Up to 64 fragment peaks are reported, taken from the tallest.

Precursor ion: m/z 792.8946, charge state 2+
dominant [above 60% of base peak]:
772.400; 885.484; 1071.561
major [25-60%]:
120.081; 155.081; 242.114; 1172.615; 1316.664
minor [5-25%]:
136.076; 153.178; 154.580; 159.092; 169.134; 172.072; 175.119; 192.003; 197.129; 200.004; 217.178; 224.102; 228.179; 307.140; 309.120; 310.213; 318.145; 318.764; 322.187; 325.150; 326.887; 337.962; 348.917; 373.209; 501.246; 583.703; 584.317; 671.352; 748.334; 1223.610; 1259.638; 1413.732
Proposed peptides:
1) GNPGSTWLTSYVFR (prob. 99%)
Mods: none
Precursor mass error: +0.9 ppm
Matched intensity: 67%
Protein: Putative protein C3P1 (C3P1, Q6ZMU1)
Neutral mass: 1583.775 Da
Order not fixed by the main ion series: G1-N2, Y11-V12
Fragment assignments: y7 at 885.484; y6 at 772.400; y8 at 1071.561; y11 at 1316.664; y9 at 1172.615; imm(F) at 120.081; internal-PGS at 242.114; internal-PG at 155.081; b4-NH3 at 309.120; y1 at 175.119; y5 at 671.352; y10 at 1259.638; y2 at 322.187; internal-PGS-H2O at 224.102; b2 at 172.072; imm(W) at 159.092; y4 at 584.317; imm(Y) at 136.076

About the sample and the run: For digestion, trypsin was used. Instrument = Q Exactive.